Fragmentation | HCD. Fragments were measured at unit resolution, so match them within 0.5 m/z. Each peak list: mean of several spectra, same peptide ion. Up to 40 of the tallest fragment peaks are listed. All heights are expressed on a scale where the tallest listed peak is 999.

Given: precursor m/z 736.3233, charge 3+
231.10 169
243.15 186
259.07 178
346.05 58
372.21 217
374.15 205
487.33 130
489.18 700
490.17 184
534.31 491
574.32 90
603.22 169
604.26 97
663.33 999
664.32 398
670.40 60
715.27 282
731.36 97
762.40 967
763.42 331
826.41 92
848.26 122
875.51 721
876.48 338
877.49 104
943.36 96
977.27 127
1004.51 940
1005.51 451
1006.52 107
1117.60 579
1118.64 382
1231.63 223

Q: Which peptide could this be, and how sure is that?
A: C[+39.9949]DMVDDEELLELVEMEVR
Certainty: 99%

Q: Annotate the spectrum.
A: 231.10 -> a2; 259.07 -> b2; 489.18 -> b4; 490.17 -> b4 13C; 534.31 -> y4; 663.33 -> y5; 664.32 -> y5 13C; 762.40 -> y6; 763.42 -> y6 13C; 848.26 -> b7; 875.51 -> y7; 876.48 -> y7 13C; 977.27 -> b8; 1004.51 -> y8; 1005.51 -> y8 13C; 1117.60 -> y9; 1118.64 -> y9 13C